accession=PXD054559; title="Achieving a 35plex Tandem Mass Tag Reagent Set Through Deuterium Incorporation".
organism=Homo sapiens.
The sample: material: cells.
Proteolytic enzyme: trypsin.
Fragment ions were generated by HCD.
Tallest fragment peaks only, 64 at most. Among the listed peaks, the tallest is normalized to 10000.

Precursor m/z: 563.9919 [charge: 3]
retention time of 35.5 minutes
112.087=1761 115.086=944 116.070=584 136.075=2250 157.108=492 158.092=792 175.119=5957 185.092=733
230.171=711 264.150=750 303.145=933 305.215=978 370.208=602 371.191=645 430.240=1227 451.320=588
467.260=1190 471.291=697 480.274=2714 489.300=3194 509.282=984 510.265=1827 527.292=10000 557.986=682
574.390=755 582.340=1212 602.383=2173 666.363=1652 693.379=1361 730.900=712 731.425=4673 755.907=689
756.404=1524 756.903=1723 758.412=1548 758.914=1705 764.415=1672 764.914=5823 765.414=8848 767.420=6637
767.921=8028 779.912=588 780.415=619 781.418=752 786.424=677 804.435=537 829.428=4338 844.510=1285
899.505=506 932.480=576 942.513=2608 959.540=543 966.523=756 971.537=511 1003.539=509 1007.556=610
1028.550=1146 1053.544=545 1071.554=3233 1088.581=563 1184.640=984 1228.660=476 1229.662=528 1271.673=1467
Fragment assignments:
y1 +R 175.119
y4 +PAS 430.240
y5 +P 527.292
y5++ 264.150
y8 +IYR 959.540
y8++ 480.274
y9 +E 1088.581
b2 +[TMTpro]-PS 489.300
b3 +I 602.383
b4 +E 731.425
b5 +I 844.510
b7++ +YR 582.340
y1-H2O 157.108
y1-NH3 158.092
y5-H2O 509.282
y5-NH3 510.265
y6-NH3 666.363
y7-NH3 829.428
y8-NH3 942.513
y9-NH3 1071.554
y10-NH3 1184.640
y11-NH3 1271.673
b2-H2O 471.291
a3 574.390
prec-H2O+++ 557.986
imm(R-NH3) 112.087
imm(Y) 136.075
whole tag 305.215
Best hit: [TMTpro]-PSIEIYRPPASR
Assignment confidence: 0.99
Not ruled out: none found
Mods: a TMTpro tag on the N-terminus
Calculated monoisotopic mass: 1688.9534 Da
Precursor mass error: +0.3 ppm
Backbone bonds with an ion: 7 of 11
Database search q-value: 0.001
Observed mass: 1688.954 Da
Stretches of unproven order: P1-S2, Y6-R7, P9-S11